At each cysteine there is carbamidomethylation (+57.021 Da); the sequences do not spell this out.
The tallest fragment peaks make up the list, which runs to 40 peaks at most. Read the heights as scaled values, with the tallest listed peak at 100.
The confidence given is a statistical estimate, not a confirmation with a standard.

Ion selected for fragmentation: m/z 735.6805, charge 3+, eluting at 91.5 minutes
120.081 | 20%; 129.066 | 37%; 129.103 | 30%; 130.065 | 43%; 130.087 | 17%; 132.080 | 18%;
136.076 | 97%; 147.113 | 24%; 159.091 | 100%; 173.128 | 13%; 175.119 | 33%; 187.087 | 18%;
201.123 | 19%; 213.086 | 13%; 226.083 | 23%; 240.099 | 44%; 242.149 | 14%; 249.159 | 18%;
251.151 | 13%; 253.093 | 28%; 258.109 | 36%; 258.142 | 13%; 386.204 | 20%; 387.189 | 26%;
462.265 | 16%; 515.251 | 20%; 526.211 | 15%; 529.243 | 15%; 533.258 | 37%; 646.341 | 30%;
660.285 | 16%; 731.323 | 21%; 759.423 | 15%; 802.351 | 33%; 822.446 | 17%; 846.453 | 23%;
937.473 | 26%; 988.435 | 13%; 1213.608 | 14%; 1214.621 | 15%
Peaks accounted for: 159.091 = imm(W), 136.076 = imm(Y), 240.099 = int EQ-18, 533.258 = y4, 258.109 = int EQ, 802.351 = b7, 646.341 = y5, 129.103 = y1-18, 253.093 = int HD, 387.189 = y3-17, 147.113 = y1, 846.453 = y7, 731.323 = b6, 386.204 = y3-18, 515.251 = y4-18, 201.123 = int SL, 249.159 = a2, 130.087 = y1-17, 660.285 = b5, 759.423 = y6, 529.243 = b4, 251.151 = int IH, 173.128 = int SL-28, 988.435 = b8, 258.142 = y2-18
Peptide call: YIHDMAAWENQSLIEQEK (0.99)
Monoisotopic mass: 2204.0208 Da | Precursor error: -0.5 ppm | Species: Proteus mirabilis | Neutral mass: 2204.020 Da

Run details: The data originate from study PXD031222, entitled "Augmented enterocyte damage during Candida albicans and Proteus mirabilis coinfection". Organisms in this study: Candida albicans and Proteus mirabilis HI4320. Experimental condition: strain: HI4320; medium: KBM cell culture medium; treatment: none (unconditioned medium); time: 5 h. Enzyme: trypsin. What were the spectra measured on? Q Exactive HF.